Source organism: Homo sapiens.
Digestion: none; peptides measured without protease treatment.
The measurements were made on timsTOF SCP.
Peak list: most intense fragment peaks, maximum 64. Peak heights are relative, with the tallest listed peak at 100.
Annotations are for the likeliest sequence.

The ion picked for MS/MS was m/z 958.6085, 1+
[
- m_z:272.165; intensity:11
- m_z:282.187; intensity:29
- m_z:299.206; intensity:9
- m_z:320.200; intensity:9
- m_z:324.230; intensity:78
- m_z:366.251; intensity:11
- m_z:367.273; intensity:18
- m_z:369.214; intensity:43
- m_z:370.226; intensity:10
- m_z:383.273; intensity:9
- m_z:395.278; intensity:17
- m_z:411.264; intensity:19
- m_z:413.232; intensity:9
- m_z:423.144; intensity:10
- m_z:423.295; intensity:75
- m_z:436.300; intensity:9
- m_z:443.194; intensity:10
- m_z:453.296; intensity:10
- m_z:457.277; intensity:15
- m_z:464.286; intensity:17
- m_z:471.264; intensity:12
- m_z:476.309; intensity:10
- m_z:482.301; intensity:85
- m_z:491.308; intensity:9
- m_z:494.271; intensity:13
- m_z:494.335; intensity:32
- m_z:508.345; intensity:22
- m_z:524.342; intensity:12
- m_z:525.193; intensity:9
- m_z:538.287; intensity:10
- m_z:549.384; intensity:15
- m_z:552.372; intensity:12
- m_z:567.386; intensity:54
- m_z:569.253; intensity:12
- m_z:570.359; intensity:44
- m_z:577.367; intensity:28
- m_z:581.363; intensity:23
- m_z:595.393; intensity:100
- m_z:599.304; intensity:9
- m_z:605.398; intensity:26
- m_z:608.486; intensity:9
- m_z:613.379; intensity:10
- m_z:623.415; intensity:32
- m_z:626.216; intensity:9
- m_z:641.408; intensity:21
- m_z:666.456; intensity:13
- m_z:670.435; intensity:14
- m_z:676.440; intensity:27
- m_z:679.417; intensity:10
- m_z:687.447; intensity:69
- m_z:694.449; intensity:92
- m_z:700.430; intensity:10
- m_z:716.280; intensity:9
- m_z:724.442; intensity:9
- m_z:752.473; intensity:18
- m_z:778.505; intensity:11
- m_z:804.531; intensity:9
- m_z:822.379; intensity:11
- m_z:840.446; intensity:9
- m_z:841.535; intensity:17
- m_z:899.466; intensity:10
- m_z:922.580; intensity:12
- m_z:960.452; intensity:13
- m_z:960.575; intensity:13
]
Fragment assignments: y6 (687.447), b3 +SLA (272.165), b4 +P (369.214), b5 +I (482.301), b6 +I (595.393), b7 +V (694.449), b8 +F (841.535), b5-H2O (464.286), b6-H2O (577.367), b7-H2O (676.440), a6 (567.386), a7 (666.456), internal LAP (282.187), internal PII (324.230), internal PIIV (423.295)
Best match: SLAPIIVFV
Confidence in the match: confident
PTMs: none; Molecular formula: C48H79N9O11; Calculated mass: 957.5899 Da; Precursor error: +11.8 ppm; Cleavages seen: 6 of 8; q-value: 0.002; From protein: Voltage-dependent L-type calcium channel subunit beta-3 (CACNB3, P54284); Protein's organism: Homo sapiens; Residues whose order the peaks leave open: S1-A3